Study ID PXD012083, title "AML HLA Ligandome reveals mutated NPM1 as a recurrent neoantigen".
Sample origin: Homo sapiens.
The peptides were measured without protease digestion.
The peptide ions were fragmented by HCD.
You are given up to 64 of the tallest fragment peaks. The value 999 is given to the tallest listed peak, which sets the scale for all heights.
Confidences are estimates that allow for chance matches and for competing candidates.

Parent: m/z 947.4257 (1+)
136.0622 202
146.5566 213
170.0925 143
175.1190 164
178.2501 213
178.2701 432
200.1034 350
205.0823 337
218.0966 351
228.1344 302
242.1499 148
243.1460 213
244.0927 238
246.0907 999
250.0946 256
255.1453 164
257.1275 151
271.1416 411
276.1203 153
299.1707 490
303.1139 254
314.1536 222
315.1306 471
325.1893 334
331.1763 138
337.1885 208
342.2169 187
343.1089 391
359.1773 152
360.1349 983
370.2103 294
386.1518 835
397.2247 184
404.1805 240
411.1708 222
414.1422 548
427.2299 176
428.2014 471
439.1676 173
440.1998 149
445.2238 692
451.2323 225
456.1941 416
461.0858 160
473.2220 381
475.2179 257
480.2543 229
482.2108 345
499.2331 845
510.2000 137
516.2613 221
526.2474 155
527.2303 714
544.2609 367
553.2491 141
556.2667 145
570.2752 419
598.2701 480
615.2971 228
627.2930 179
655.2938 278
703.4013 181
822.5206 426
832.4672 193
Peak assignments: 246.0907 [b2], 360.1349 [b4], 527.2303 [b6-NH3], 445.2238 [a5], 299.1707 [internal GGLA], 598.2701 [b7-NH3], 315.1306 [y4-H2O], 456.1941 [b5-NH3], 271.1416 [internal AAGA], 473.2220 [b5], 544.2609 [b6], 218.0966 [a2], 200.1034 [internal AAG], 205.0823 [y2], 228.1344 [internal GGL], 655.2938 [b8-NH3], 475.2179 [y6], 303.1139 [b3], 404.1805 [y5], 244.0927 [internal GAD], 615.2971 [b7], 516.2613 [a6], 526.2474 [b6-H2O], 276.1203 [y3], 359.1773 [internal MGGL], 242.1499 [internal GLA]
Possible sequences:
1. NMGGLAAGADA	0.99
PTMs: none | Monoisotopic mass: 946.4178 Da | Cleavages seen: 8 of 10 | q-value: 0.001 | From protein: ATP-dependent 6-phosphofructokinase, platelet type (PFKP, Q01813) | Residues: 592-602 | Protein's organism: Homo sapiens | Observed mass: 946.418 Da